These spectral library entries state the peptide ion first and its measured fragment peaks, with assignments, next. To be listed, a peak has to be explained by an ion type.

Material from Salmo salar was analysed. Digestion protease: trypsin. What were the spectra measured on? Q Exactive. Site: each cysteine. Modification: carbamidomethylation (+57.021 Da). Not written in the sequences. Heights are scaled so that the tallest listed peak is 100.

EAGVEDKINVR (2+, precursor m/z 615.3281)
	(173.0923 21%) [a2+]
	(175.1189 23%) [y1+]
	(183.0764 29%) [b2-H2O+]
	(258.1082 23%) [b3+]
	(274.1875 7%) [y2+]
	(315.2061 7%) [y5++]
	(339.1659 12%) [b4-H2O+]
	(371.2049 3%) [y3-NH3+]
	(388.2302 27%) [y3+]
	(428.2385 22%) [y7-H2O++]
	(437.2416 10%) [y7++]
	(486.7773 8%) [y8++]
	(501.3146 35%) [y4+]
	(515.2891 31%) [y9++]
	(550.8039 16%) [y10++]
	(606.3224 41%) [precursor-H2O++]
	(606.8234 42%) [precursor-H2O++ 13C]
	(629.4095 61%) [y5+]
	(727.4145 3%) [y6-NH3+]
	(744.4346 55%) [y6+]
	(855.4708 17%) [y7-H2O+]
	(873.4778 100%) [y7+]
	(972.5468 7%) [y8+]
	(1029.5707 25%) [y9+]
Est. probability: 0.99

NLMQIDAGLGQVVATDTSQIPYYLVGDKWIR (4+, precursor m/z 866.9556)
	(159.0912 3%) [Imm-W]
	(171.1123 5%) [GL internal]
	(175.1185 8%) [y1+]
	(200.1393 22%) [a2+]
	(216.0975 6%) [SQ internal]
	(228.1340 16%) [b2+]
	(242.1501 3%) [QI internal]
	(260.1055 7%) [MQ internal]
	(299.1708 4%) [LGQ internal]
	(317.1446 2%) [TSQ internal]
	(356.1943 3%) [GLGQ internal]
	(357.1767 7%) [QID internal]
	(359.1740 11%) [b3+]
	(424.1863 6%) [PYY internal]
	(432.1704 3%) [DTSQ internal]
	(474.2819 2%) [y3+]
	(487.2324 8%) [b4+]
	(537.2725 3%) [IPYY internal]
	(600.3162 5%) [b5+]
	(602.3792 18%) [y4+]
	(705.3809 22%) [y11++]
	(715.3493 4%) [b6+]
	(774.4343 13%) [y6+]
	(786.3849 3%) [b7+]
	(843.4046 14%) [b8+]
	(873.4952 11%) [y7+]
	(956.4828 6%) [b9+]
	(986.5715 8%) [y8+]
	(1013.5085 5%) [b10+]
	(1113.5712 6%) [a11+]
	(1124.5430 2%) [b11-NH3+]
	(1141.5728 5%) [b11+]
	(1149.6379 6%) [y9+]
	(1409.7567 100%) [y11+]
	(1522.8419 8%) [y12+]
Est. probability: 0.99